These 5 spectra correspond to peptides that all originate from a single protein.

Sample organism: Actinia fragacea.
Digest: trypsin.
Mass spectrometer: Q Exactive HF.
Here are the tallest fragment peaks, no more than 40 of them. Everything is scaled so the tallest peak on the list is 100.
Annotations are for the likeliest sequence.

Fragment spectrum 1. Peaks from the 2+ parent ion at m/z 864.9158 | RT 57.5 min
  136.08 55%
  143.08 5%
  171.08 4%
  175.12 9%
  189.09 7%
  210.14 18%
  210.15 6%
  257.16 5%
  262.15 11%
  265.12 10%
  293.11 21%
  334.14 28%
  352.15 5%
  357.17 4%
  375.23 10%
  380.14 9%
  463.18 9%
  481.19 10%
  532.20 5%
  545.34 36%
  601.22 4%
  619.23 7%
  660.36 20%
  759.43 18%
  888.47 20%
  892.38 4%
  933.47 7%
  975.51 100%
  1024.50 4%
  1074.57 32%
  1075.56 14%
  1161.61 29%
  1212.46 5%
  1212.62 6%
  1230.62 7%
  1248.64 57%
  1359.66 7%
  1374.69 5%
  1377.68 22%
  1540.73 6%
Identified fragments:
m/z 175.12: y1 +R
m/z 262.15: y2 +S
m/z 375.23: y3 +L
m/z 545.34: y5 +GL
m/z 660.36: y6 +D
m/z 759.43: y7 +V
m/z 888.47: y8 +E
m/z 975.51: y9 +S
m/z 1074.57: y10 +V
m/z 1161.61: y11 +S
m/z 1248.64: y12 +S
m/z 1377.68: y13 +E
m/z 1540.73: y14 +Y
m/z 189.09: b2 +ST
m/z 352.15: b3 +Y
m/z 481.19: b4 +E
m/z 1230.62: y12-H2O
m/z 1359.66: y13-H2O
m/z 171.08: b2-H2O
m/z 334.14: b3-H2O
m/z 463.18: b4-H2O
m/z 265.12: internal-TY
m/z 293.11: internal-YE
m/z 380.14: internal-YES
m/z 136.08: imm(Y)
Peptide: STYESSVSEVDGLLSR
Confidence: 0.99

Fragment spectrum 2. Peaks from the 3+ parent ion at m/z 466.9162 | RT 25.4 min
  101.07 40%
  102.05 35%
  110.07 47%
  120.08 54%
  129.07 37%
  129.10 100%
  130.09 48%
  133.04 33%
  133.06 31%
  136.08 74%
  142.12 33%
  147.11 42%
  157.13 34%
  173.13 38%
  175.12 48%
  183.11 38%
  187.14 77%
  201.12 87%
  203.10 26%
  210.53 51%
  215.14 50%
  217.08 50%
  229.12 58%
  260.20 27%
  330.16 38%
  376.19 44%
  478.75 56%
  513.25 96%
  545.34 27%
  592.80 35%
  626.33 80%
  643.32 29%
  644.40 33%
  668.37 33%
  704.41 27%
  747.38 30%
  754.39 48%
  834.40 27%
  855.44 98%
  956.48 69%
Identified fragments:
m/z 175.12: y1 +R
m/z 376.19: y3 +NS
m/z 513.25: y4 +H
m/z 626.33: y5 +L
m/z 754.39: y6 +Q
m/z 855.44: y7 +T
m/z 956.48: y8 +T
m/z 478.75: y8++
m/z 592.80: y10++ +DL
m/z 643.32: y11++ +T
m/z 215.14: b2 +IT
m/z 330.16: b3 +D
m/z 187.14: a2
m/z 201.12: internal-DL-CO
m/z 203.10: internal-TT
m/z 217.08: internal-TD
m/z 229.12: internal-DL
m/z 101.07: imm(Q)
m/z 110.07: imm(H)
Peptide: ITDLTTQLHNSR
Confidence: 0.99

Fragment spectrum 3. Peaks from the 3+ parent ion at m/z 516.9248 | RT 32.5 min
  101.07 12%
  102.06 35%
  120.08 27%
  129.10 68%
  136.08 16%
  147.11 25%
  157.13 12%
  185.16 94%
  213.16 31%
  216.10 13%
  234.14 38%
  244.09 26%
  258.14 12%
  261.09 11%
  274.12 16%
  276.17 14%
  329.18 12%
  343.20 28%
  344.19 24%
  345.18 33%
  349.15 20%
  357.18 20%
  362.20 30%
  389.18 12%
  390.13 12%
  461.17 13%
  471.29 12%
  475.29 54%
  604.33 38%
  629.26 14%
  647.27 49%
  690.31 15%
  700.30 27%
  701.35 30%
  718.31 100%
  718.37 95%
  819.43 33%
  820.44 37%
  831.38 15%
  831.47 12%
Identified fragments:
m/z 147.11: y1 +K
m/z 234.14: y2 +S
m/z 362.20: y3 +Q
m/z 475.29: y4 +L
m/z 604.33: y5 +E
m/z 718.37: y6 +N
m/z 258.14: b2 +KE
m/z 389.18: b3 +M
m/z 647.27: b5 +EE
m/z 718.31: b6 +A
m/z 129.10: y1-H2O
m/z 344.19: y3-H2O
m/z 345.18: y3-NH3
m/z 701.35: y6-NH3
m/z 629.26: b5-H2O
m/z 700.30: b6-H2O
m/z 690.31: a6
m/z 216.10: internal-QS
m/z 244.09: internal-NE
m/z 261.09: internal-EM
m/z 329.18: internal-LQS
m/z 357.18: internal-LNE
m/z 390.13: internal-EME
m/z 461.17: internal-MEEA
m/z 101.07: imm(Q)
m/z 102.06: imm(E)
Peptide: KEMEEALNELQSK
Confidence: 0.99

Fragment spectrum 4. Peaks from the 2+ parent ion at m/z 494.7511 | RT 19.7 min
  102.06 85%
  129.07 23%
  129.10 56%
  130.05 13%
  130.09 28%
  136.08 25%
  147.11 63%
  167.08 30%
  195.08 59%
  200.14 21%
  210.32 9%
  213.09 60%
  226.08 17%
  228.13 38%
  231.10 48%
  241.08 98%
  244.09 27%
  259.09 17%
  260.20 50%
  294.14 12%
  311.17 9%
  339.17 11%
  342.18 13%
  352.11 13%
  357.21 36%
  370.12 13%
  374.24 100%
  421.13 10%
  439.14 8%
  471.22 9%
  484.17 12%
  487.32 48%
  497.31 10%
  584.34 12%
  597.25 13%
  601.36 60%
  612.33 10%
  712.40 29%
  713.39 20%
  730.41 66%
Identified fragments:
m/z 147.11: y1 +K
m/z 260.20: y2 +L
m/z 374.24: y3 +N
m/z 487.32: y4 +I
m/z 601.36: y5 +N
m/z 730.41: y6 +E
m/z 259.09: b2 +EE
m/z 129.10: y1-H2O
m/z 130.09: y1-NH3
m/z 357.21: y3-NH3
m/z 584.34: y5-NH3
m/z 712.40: y6-H2O
m/z 713.39: y6-NH3
m/z 241.08: b2-H2O
m/z 370.12: b3-H2O
m/z 484.17: b4-H2O
m/z 597.25: b5-H2O
m/z 102.06: a1
m/z 231.10: a2
m/z 200.14: internal-NI-CO
m/z 226.08: internal-EN-H2O
m/z 228.13: internal-NI
m/z 244.09: internal-EN
m/z 342.18: internal-NIN
m/z 471.22: internal-ENIN
Peptide: EEENINLK
Confidence: 0.99

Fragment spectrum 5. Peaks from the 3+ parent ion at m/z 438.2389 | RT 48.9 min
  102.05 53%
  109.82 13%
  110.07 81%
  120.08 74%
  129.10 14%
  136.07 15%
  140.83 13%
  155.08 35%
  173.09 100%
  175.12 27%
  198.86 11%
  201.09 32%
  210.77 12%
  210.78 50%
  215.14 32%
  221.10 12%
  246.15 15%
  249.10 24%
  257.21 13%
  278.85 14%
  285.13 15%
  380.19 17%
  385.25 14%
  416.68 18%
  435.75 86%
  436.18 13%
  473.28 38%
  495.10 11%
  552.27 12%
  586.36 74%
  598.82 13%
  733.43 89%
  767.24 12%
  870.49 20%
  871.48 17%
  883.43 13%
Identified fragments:
m/z 175.12: y1 +R
m/z 246.15: y2 +A
m/z 473.28: y4 +NL
m/z 586.36: y5 +L
m/z 733.43: y6 +F
m/z 870.49: y7 +H
m/z 435.75: y7++
m/z 201.09: b2 +AE
m/z 173.09: a2
m/z 285.13: internal-HF
m/z 380.19: internal-LEH
m/z 102.05: imm(E)
m/z 110.07: imm(H)
m/z 120.08: imm(F)
Peptide: AELEHFLNLAR
Confidence: 0.99

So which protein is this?
Major antigen-like (LOC116302485, A0A6P8ILG1, Actinia tenebrosa).